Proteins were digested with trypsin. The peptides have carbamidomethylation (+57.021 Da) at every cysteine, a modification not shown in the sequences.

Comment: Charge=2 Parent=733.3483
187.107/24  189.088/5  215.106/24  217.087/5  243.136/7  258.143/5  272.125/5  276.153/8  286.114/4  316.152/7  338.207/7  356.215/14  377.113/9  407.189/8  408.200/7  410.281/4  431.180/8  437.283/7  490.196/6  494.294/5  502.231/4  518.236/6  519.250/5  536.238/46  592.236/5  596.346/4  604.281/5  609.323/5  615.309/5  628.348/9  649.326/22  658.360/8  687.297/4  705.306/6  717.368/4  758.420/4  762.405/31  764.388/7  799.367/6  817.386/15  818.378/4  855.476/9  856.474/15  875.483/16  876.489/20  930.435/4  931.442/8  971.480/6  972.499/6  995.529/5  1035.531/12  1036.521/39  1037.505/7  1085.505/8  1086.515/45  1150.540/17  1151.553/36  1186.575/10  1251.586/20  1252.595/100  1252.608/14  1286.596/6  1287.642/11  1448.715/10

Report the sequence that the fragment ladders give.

Neutral precursor mass: 1464.682 Da, from m/z 733.3483 at charge 2+.

We read the y series from the C-terminus, starting from water plus a proton (19.018):
y2 276.153: +257.135 = a gap that could be A + W, or E + K, or R + T
y3 407.189: +131.036 = M
y4 536.238: +129.049 = E
y5 649.326: +113.088 = L/I
y6 762.405: +113.079 = L/I
y7 875.483: +113.078 = L/I
y8 1035.531: +160.048 = C(+57.02)
y9 1150.540: +115.009 = D
y10 1251.586: +101.046 = T
Gap between the last y ion and the whole peptide (MH+): 214.10 = a gap that could be D + V

b series, read from the N-terminus, starting from a proton (1.007):
b2 215.106: +214.099 = a gap that could be D + V
b3 316.152: +101.046 = T
b4 431.180: +115.028 = D
b 817.386: +386.206 = a gap that this step does not resolve

Partial sequence: (214.099 Da)TDCLLLEM(257.135 Da). Leu and Ile weigh the same, so both are written L.

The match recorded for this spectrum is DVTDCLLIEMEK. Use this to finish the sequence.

214.099: DV, 214.095 by calculation
257.135: EK, 257.138 by calculation
Peptide mass: 1464.684 Da (calculated).

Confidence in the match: 99%
Peaks accounted for: y(2)+ at 276.153 | y(3)+ at 407.189 | y(4)+ at 536.238 | y(5)+ at 649.326 | y(6)+ at 762.405 | y(7)+ at 875.483 | y(8)+ at 1035.531 | y(9)+ at 1150.540 | y(10)+ at 1251.586 | b(2)+ at 215.106 | b(3)+ at 316.152 | b(4)+ at 431.180 | b(7)+ at 817.386 | y(2)-H2O+ at 258.143 | y(4)-H2O+ at 518.236 | b(7)-H2O+ at 799.367 | a(2)+ at 187.107 | internal LIE-H2O at 338.207 | internal LIE at 356.215 | internal TDC at 377.113 | internal TDCL at 490.196 | internal DCLL at 502.231